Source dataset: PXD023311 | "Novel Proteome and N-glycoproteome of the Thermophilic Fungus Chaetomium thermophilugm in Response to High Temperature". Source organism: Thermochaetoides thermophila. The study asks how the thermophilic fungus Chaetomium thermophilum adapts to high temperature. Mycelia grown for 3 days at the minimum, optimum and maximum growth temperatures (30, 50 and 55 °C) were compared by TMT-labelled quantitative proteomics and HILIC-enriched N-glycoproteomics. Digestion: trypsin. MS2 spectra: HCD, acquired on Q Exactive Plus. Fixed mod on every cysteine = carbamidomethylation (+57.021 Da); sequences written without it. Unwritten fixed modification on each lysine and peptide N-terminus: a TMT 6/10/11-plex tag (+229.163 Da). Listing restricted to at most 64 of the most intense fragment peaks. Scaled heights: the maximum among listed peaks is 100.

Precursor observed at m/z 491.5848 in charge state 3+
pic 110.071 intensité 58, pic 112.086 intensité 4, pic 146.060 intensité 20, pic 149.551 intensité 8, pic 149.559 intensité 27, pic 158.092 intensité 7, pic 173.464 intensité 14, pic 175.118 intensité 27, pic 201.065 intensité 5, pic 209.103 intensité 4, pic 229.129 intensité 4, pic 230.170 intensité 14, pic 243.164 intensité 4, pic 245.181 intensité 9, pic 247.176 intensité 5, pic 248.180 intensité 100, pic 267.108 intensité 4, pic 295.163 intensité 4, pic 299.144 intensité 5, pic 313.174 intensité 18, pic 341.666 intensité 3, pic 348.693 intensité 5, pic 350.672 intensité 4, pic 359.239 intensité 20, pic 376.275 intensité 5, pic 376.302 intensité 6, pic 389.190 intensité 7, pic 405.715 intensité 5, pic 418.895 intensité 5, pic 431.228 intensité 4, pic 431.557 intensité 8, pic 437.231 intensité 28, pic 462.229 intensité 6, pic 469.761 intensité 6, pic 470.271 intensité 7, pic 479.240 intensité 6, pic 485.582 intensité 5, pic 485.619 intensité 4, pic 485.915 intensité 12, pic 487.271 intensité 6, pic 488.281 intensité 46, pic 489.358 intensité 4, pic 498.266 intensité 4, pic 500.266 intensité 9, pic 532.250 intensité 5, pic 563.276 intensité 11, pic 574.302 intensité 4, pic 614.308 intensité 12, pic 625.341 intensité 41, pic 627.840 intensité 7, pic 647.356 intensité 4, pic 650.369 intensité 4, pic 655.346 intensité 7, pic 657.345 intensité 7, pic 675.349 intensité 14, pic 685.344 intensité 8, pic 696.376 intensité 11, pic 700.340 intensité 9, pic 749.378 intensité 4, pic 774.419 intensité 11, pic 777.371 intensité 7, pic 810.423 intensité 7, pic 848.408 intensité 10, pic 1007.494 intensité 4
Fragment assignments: 110.071 is immonium H | 112.086 is immonium R-NH3 | 158.092 is y1-NH3 | 175.118 is y1 | 209.103 is int(AH) | 229.129 is y2-NH3 | 230.170 is intact tag | 267.108 is int(HE) | 313.174 is y5²⁺ | 348.693 is y6²⁺ | 359.239 is y3 | 405.715 is y7²⁺ | 470.271 is y4-H2O | 485.582 is prec-H2O³⁺ | 488.281 is y4 | 625.341 is y5 | 696.376 is y6 | 749.378 is a4 | 777.371 is b4 | 810.423 is y7 | 848.408 is b5 | 1007.494 is y9-H2O
Top candidate: W[Dioxidation]SQNAHELAR
Conf.: 85%
Also possible: none in contention
Chemical formula: C60[13C]4H98N19[15N]O20 | Mass error: -3.1 ppm | Matched intensity: 42% | Cleavages seen: 6 of 9 | Protein match: Uncharacterized protein (CTHT_0003030, G0RZI0) | Protein positions: 216-225 | Taxon: Chaetomium thermophilum